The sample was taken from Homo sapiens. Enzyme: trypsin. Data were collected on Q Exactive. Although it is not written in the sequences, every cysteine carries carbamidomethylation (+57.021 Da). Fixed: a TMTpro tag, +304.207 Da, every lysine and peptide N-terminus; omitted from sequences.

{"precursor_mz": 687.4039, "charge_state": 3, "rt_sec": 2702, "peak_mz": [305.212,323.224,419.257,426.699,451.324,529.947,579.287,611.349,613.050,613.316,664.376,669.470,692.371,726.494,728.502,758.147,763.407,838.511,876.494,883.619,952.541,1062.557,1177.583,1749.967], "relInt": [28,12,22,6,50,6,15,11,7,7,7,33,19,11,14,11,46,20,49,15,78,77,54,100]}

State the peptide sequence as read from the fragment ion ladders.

The precursor, m/z 687.4039 with charge state 3+, has neutral mass 2059.190 Da.

From the N-terminus, the b series, with one proton (1.007) as its origin:
b1 419.257: +418.250 = N with the terminal +304.21
b2 579.287: +160.030 = C(+57.02)
b3 692.371: +113.084 = L/I
b4 763.407: +71.036 = A
b5 876.494: +113.087 = L/I
b? 1062.557: +186.063 = a gap (could be W, or A + D, or E + G, in either order)
b? 1177.583: +115.026 = D
Beyond the last b ion, up to the whole peptide (MH+, less water): 864.60 = maybe K(+304.21) + K(+304.21)

Reading, N- to C-terminus: NCLAL[186.063]D[864.60] (unresolved stretches are given as masses). L stands for leucine or isoleucine, which have the same mass.

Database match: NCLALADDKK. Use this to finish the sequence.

- AD: calculated 186.064, observed 186.063
- K(tmtpro)K(tmtpro): calculated 864.604, observed 864.60
Total: 2059.192 Da calculated, 2059.190 Da from the precursor.

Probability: 99%
Assignments: 305.212 = tag ion, 419.257 = b1, 451.324 = y1, 579.287 = b2, 664.376 = a3, 692.371 = b3, 763.407 = b4, 876.494 = b5, 883.619 = y2, 1062.557 = b7, 1177.583 = b8